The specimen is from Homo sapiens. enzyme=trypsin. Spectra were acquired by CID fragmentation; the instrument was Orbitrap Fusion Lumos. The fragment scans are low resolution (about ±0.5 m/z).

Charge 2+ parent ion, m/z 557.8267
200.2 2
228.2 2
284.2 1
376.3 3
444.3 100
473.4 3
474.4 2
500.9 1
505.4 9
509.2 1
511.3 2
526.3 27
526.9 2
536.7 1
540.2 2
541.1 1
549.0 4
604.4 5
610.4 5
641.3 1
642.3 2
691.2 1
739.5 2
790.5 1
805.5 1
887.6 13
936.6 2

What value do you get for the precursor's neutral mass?
1113.639 Da, where the mass equals 2 times (m/z − 1.00728).

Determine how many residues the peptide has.
It contains 7 residues.

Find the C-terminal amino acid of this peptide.
K, that is, lysine.

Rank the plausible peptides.
  NLPWVEK(+229.16) [99%]

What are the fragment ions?
376.3 is y1 +K(+229.16), 505.4 is y2 +E, 604.4 is y3 +V, 887.6 is y5 +PW, 444.3 is y5^2, 228.2 is b2 +NL, 511.3 is b4 +PW, 610.4 is b5 +V, 739.5 is b6 +E, 200.2 is a2, 549.0 is p-18^2

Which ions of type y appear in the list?
y1, y2, y3 and y5.

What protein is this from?
Replication factor C subunit 5 (RFC5, P40937), residues 19 to 25.